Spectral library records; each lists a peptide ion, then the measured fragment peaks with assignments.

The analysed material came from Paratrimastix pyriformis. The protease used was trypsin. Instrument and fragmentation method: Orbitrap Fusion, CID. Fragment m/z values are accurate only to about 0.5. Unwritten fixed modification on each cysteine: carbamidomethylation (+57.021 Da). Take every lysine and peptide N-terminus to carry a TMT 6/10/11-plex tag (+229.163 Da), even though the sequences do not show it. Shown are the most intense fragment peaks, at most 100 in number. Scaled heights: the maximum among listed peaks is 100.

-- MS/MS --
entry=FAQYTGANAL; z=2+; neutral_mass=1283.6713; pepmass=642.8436
mz	Intensity	annotation
317.3	2.1	y3
428.2	2.5	y5-NH3
440.2	1.7
445.3	1.4	y5
448.3	1.2	b2
449.2	1.4
484.7	4.8
529.3	2.5	y6-NH3
533.0	2.1
541.7	6.2
546.2	4.8	y6
568.8	5.1
576.2	2.4
577.2	100.0
578.2	5.0
625.2	3.8
634.0	17.2	prec-H2O²⁺
709.3	1.5	y7
739.4	8.4	b4
840.5	6.3	b5
897.5	2.3	b6
968.5	5.3	b7
1050.6	1.2
1082.5	3.0	b8
Probability: 0.99

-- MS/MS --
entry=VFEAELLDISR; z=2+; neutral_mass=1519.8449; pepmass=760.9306
mz	Intensity	annotation
230.2	11.9
245.1	1.9
262.3	1.5
274.2	1.8
301.3	12.4	a1
329.3	20.1	b1
342.1	1.6
357.3	3.6	y3-H2O
358.4	2.1
375.3	60.6	y3
376.2	3.5	y3 isotope
426.2	5.1
448.3	1.8
459.8	3.5
462.2	17.5
463.2	4.5
473.2	3.1	y4-NH3
476.3	10.0	b2
488.2	1.4
490.2	6.1	y4
503.9	1.3
569.0	5.9
575.3	7.1
576.4	1.6
577.3	5.3	a3
603.3	6.1	y5
605.3	29.8	b3
606.3	2.1	b3 isotope
618.3	2.1
633.8	1.7
648.1	1.6
673.4	2.2
676.3	11.1	b4
681.7	1.4
688.3	8.1
689.4	3.3
691.0	5.3
695.0	1.7
698.6	1.6
716.5	23.1	y6
717.6	2.9	y6 isotope
726.7	1.7
728.8	19.5
729.9	1.6
730.6	1.5
731.5	1.9
737.5	2.3
740.4	20.4
743.0	2.3
745.9	2.2
747.4	1.3
749.1	9.4
751.9	24.6	prec-H2O²⁺
752.9	1.4
766.2	1.5
777.5	2.8	a5
797.0	21.8
798.0	2.8
801.7	10.5
804.4	1.8
805.4	41.3	b5
806.8	1.8
845.5	7.5	y7
853.7	35.3
893.4	3.4
894.5	1.7
900.7	2.4
910.3	25.8
911.6	2.5
916.5	30.3	y8
917.6	4.7	y8 isotope
918.6	27.9	b6
950.5	1.6
953.5	5.1
954.1	6.2
995.3	2.4
1015.4	1.3
1016.5	1.5
1027.6	2.9	y9-H2O
1031.6	14.1	b7
1032.6	1.7	b7 isotope
1045.6	17.6	y9
1049.6	1.6
1128.6	1.7
1145.8	2.0
1146.9	100.0	b8
1174.8	1.9
1192.7	56.4	y10
1193.6	7.0	y10 isotope
1260.0	6.2
1291.8	11.0
1328.8	1.5
1345.8	2.6
1346.9	7.6
1348.7	1.5
1362.8	17.5
1363.8	20.1
1364.7	5.8
1365.7	3.5
1366.9	9.8
Probability: 0.99

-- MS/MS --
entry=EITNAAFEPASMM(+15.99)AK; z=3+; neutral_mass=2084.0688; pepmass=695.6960
mz	Intensity	annotation
230.3	1.4
238.2	3.9
256.2	3.2
277.2	8.1
297.7	2.3	y3²⁺
348.3	2.0
359.2	1.3
363.3	2.6	y4²⁺
369.2	2.6
374.1	1.3
375.1	1.8
376.3	24.4	y1
377.2	2.3	y1 isotope
379.7	8.0
397.9	1.2
406.7	7.6	y5²⁺
415.2	15.4	b6²⁺
447.4	24.0	y2
448.5	2.2	y2 isotope
458.7	1.9
470.2	1.5
472.3	1.9
481.8	11.4	y7-H2O²⁺
488.9	23.5	b7²⁺
490.9	100.0	y7²⁺
493.7	1.5
534.2	6.3
536.0	1.2
544.5	2.5
546.2	3.5
546.8	1.5
553.4	16.1	b8²⁺
555.3	10.9	y8²⁺ or b3-H2O
556.2	1.4
593.2	2.1
594.4	32.9	y3
595.3	2.3	y3 isotope
601.9	5.5	b9²⁺
603.1	1.5
605.2	5.2
610.8	1.3
619.8	1.5
628.7	9.9	y9²⁺ or b10-H2O²⁺
629.7	1.6
637.3	10.7	b10²⁺
638.2	1.3
641.4	1.3
644.8	1.3
651.2	7.5
661.0	1.8
663.0	5.3
663.8	7.3
667.0	2.1
668.2	2.1
671.9	6.2	b11-H2O²⁺
673.3	1.2
674.4	10.9
678.3	1.3
679.5	1.2
680.9	8.5	b11²⁺
682.5	1.5
683.6	3.3
687.1	9.1
725.3	12.4	y4
726.4	2.1	y4 isotope
728.2	2.0
734.3	2.2
737.5	16.1	b12-H2O²⁺
746.3	3.3	b12²⁺
758.4	9.3	b5
794.5	2.6	y5-H2O
800.2	2.2
811.0	3.0	b13-H2O²⁺
812.5	18.5	y5
814.3	1.6
819.9	12.0	b13²⁺
821.0	1.4
828.4	1.7
829.4	41.9	b6
830.6	3.7	b6 isotope
831.8	1.9
846.4	2.3	b14-H2O²⁺
855.4	10.1
856.1	4.9
881.4	1.7
883.5	4.3	y6
962.6	4.3
963.6	1.2
976.6	17.5	b7
977.7	2.9	b7 isotope
979.4	1.7
980.5	41.4	y7
981.7	9.4
1104.9	2.1
1105.7	76.0	b8
1106.8	10.7	b8 isotope
1108.2	2.3
1109.6	4.8	y8
1273.9	5.5
1360.9	2.0
Probability: 0.99